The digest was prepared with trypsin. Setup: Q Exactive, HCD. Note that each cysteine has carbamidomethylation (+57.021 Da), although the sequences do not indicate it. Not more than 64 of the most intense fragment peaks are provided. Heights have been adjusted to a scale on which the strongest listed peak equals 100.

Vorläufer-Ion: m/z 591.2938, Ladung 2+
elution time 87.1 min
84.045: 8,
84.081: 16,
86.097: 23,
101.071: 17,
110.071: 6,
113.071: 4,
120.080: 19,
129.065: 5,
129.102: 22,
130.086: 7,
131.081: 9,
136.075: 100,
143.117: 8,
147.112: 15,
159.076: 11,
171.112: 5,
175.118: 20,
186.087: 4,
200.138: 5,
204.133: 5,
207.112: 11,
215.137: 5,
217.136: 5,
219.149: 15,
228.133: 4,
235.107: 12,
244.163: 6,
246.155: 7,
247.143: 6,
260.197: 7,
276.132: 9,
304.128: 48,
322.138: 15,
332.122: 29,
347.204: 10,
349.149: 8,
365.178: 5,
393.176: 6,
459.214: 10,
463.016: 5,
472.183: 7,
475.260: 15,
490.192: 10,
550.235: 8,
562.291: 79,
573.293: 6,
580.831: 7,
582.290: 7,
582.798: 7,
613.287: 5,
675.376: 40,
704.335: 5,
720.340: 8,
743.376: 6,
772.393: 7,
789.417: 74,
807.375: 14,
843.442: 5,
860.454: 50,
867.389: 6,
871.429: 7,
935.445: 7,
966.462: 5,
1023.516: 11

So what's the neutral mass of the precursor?
Using (m/z − 1.00728) × 2, the mass is 1180.573 Da.

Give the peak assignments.
y1 175.118
y2 246.155
y3 347.204
y4 475.260
y5 562.291
y6 675.376
y7 789.417
y8 860.454
y9 1023.516
b2 159.076
b3 322.138
b4 393.176
y7-NH3 772.393
b3-H2O 304.128
b5-NH3 490.192
a2 131.081
a4 365.178
prec-H2O²⁺ 582.290
internal AN 186.087
internal NL-CO 200.138
internal YA-CO 207.112
internal NL 228.133
internal YA 235.107
internal YAN 349.149
immonium Q-NH3 84.045
immonium L/I 86.097
immonium Q 101.071
immonium Y 136.075

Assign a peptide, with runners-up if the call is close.
GTYANLSQTAR
Estimated confidence: 0.90

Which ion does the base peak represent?
m/z 136.075 is labelled immonium Y, which refers to the immonium ion of tyrosine.